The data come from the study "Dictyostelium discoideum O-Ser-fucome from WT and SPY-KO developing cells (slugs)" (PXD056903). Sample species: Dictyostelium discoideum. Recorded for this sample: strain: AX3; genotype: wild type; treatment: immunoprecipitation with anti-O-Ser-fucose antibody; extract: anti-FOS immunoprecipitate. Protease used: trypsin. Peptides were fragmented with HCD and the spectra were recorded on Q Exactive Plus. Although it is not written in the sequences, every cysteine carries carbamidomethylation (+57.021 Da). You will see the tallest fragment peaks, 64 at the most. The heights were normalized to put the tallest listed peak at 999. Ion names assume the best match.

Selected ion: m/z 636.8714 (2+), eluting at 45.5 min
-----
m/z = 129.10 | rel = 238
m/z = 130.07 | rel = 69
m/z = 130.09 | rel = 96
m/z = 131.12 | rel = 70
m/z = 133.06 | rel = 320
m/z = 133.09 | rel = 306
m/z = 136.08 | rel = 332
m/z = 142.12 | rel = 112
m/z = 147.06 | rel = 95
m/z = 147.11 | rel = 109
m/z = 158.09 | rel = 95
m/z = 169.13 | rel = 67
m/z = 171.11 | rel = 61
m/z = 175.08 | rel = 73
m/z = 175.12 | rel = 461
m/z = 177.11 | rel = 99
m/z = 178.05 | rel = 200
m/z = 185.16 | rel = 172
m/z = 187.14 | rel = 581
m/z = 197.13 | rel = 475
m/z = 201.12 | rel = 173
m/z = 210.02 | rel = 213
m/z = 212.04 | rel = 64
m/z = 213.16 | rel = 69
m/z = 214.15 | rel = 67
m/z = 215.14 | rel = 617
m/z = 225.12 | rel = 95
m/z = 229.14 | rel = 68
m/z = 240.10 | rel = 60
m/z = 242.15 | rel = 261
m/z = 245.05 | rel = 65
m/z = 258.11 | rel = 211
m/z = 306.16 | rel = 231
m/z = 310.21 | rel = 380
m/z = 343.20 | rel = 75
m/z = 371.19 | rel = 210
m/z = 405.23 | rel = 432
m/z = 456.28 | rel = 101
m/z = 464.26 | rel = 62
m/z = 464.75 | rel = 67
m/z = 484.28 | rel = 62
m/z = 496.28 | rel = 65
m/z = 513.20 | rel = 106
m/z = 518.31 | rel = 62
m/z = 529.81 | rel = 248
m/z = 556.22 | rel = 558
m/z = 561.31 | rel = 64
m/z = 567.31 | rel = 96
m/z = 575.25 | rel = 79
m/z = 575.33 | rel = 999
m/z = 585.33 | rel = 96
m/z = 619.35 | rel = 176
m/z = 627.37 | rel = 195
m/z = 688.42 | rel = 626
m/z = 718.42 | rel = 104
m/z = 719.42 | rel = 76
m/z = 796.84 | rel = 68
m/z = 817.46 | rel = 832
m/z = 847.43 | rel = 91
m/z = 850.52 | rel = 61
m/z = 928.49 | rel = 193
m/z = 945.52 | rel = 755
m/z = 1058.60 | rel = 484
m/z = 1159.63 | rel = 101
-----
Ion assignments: 175.12: y1; 306.16: y2; 405.23: y3; 518.31: y4; 575.33: y5; 688.42: y6; 817.46: y7; 945.52: y8; 1058.60: y9; 529.81: y9 2+; 215.14: b2; 456.28: b4; 585.33: b5; 158.09: y1-NH3; 928.49: y8-NH3; 464.26: y8-H2O 2+; 464.75: y8-NH3 2+; 197.13: b2-H2O; 310.21: b3-H2O; 567.31: b5-H2O; 187.14: a2; 171.11: int LG; 185.16: int IV-CO; 213.16: int IV; 214.15: int IQ-CO; 240.10: int QE-H2O; 242.15: int IQ; 258.11: int QE; 343.20: int TIQ; 371.19: int IQE; 484.28: int IQEL
Top candidate: ITIQELGIVMR
Est. probability: 99%
PTMs: none; Formula: C56H101N15O16S; Theoretical neutral mass: 1271.7271 Da; Intensity explained: 66%; Cleavages seen: 9 of 10; Species: Dictyostelium discoideum